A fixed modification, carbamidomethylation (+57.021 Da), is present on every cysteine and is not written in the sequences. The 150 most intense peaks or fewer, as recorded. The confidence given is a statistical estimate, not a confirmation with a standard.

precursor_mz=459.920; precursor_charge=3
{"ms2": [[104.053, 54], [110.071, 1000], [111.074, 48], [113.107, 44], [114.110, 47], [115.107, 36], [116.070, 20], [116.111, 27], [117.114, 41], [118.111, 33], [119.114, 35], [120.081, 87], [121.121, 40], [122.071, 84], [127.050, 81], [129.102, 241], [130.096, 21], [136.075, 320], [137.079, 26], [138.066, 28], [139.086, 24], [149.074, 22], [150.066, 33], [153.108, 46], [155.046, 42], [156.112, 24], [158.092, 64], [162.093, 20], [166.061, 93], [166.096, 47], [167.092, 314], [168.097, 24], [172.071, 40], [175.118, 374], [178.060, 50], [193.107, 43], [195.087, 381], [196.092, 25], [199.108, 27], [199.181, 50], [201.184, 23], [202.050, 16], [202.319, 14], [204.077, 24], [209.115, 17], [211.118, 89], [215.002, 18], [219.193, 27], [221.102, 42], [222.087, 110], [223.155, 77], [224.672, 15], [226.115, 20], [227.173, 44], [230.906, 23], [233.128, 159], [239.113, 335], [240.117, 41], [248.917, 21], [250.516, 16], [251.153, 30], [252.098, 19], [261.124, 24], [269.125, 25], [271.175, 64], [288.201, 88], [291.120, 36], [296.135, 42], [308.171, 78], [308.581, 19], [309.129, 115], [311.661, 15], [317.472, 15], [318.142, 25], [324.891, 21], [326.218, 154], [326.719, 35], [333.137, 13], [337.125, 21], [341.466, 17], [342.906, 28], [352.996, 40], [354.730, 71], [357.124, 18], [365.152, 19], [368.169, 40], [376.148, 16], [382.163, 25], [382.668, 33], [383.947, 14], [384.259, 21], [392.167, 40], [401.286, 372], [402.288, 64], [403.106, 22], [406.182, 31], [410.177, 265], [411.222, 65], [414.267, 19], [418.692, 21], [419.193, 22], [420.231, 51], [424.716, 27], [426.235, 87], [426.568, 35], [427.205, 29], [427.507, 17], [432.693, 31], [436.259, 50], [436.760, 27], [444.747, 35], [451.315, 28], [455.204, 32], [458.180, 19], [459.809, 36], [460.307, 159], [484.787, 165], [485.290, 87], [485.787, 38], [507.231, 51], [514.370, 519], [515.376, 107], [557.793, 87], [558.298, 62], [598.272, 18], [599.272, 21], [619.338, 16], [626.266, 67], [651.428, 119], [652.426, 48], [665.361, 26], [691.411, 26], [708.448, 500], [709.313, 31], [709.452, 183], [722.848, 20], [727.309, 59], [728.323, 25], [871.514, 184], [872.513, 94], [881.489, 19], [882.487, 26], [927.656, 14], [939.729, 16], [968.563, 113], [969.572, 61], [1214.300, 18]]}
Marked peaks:
m/z 175.118: y1
m/z 288.201: y2
m/z 401.286: y3
m/z 514.370: y4
m/z 651.428: y5
m/z 326.218: y5 2+
m/z 708.448: y6
m/z 354.730: y6 2+
m/z 871.514: y7
m/z 436.259: y7 2+
m/z 968.563: y8
m/z 484.787: y8 2+
m/z 426.235: y11 3+
m/z 239.113: b2
m/z 296.135: b3
m/z 410.177: b4
m/z 507.231: b5
m/z 727.309: b7
m/z 432.693: b8 2+
m/z 158.092: y1-NH3
m/z 271.175: y2-NH3
m/z 384.259: y3-NH3
m/z 221.102: b2-H2O
m/z 392.167: b4-H2O
m/z 211.118: a2
m/z 167.092: internal HG-CO
m/z 172.071: internal GN
m/z 195.087: internal HG
m/z 199.181: internal II-CO
m/z 227.173: internal II
m/z 233.128: internal PY-CO
m/z 261.124: internal PY
m/z 269.125: internal GNP
m/z 308.171: internal GHI
m/z 309.129: internal HGN
m/z 318.142: internal PYG
m/z 406.182: internal HGNP
m/z 455.204: internal PYGH
m/z 110.071: imm H
m/z 136.075: imm Y
m/z 111.074: imm H isotope
m/z 137.079: imm Y isotope
m/z 168.097: internal HG-CO isotope
m/z 196.092: internal HG isotope
m/z 240.117: b2 isotope
m/z 326.719: y5 2+ isotope
m/z 402.288: y3 isotope
m/z 426.568: y11 3+ isotope
m/z 436.760: y7 2+ isotope
m/z 485.290: y8 2+ isotope
m/z 485.787: y8 2+ 2nd isotope
m/z 515.376: y4 isotope
m/z 652.426: y5 isotope
m/z 709.452: y6 isotope
m/z 872.513: y7 isotope
m/z 969.572: y8 isotope
Top candidate: THGNPYGHIILR (prob. 99%)
Modifications: none | Molecular formula: C62H96N20O16 | Calculated monoisotopic mass: 1376.7313 Da | Share of listed intensity explained: 69% | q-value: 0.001 | Measured neutral mass: 1376.738 Da | Order not fixed by the main ion series: none

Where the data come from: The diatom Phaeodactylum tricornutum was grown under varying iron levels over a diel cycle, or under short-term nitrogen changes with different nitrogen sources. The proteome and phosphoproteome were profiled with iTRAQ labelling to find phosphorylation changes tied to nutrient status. Recorded for this sample: organism: Phaeodactylum tricornutum; material: cells. The sample was digested using trypsin. For these measurements the instrument was LTQ Orbitrap Velos.